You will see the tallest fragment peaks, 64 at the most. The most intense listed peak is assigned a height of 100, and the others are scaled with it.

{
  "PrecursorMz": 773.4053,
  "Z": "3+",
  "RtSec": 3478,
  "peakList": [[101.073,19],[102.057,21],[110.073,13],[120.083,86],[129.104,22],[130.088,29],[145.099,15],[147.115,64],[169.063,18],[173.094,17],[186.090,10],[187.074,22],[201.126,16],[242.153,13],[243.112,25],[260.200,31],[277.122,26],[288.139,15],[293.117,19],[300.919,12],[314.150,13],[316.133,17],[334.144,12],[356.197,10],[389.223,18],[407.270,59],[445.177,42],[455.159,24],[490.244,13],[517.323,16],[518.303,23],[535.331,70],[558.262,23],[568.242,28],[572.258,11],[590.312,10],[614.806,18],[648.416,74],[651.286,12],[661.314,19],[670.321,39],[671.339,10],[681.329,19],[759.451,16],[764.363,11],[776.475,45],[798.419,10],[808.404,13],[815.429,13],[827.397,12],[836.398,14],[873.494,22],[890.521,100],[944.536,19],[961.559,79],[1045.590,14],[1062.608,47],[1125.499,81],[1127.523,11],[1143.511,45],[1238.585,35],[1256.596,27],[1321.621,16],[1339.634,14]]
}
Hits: {"EGFELLHSDDLTANQIQFLK": 0.99}
Modifications: none
Elemental formula: C104H160N26O34
Matched intensity: 85%
Bond coverage: 13 of 19
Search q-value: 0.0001
Source protein: Polyphosphate kinase (ppk, A0A9Q3SWY4)
Residues: 111-130
Taxon: Leuconostoc gasicomitatum
Measured neutral mass: 2317.194 Da
Order taken from the database: E1-G2, E4-L6, H7-D10
Annotation:
890.521  y7
120.083  immonium F
1125.499  b10-H2O
961.559  y8
648.416  y5
535.331  y4
147.115  y1
407.270  y3
1062.608  y9
1143.511  b10
776.475  y6
445.177  b4-H2O
670.321  b12-H2O^2
1238.585  b11-H2O
260.200  y2
130.088  y1-NH3
1256.596  b11
277.122  internal-FE
243.112  internal-NQ
455.159  internal-HSDD
558.262  b5-H2O
518.303  y4-NH3
187.074  b2
873.494  y7-NH3
129.104  y1-H2O
102.057  a1
944.536  y8-NH3
101.073  immonium Q
389.223  internal-IQF
169.063  b2-H2O
316.133  b3-H2O
173.094  internal-TA
759.451  y6-NH3
517.323  y4-H2O
145.099  internal-TA-CO
1339.634  b12-H2O
1045.590  y9-NH3
242.153  internal-QI
815.429  y14^2
314.150  internal-ANQ
808.404  b7-H2O
110.073  immonium H
334.144  b3
572.258  b10^2
356.197  internal-NQI
186.090  internal-AN

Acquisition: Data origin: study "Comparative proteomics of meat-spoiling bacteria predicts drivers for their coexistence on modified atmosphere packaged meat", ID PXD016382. Sample details: material: bacterial cells; medium: meat simulation medium; time: exponential growth phase. Proteins were cut into peptides with trypsin. Spectra were recorded on Q Exactive HF-X using HCD fragmentation.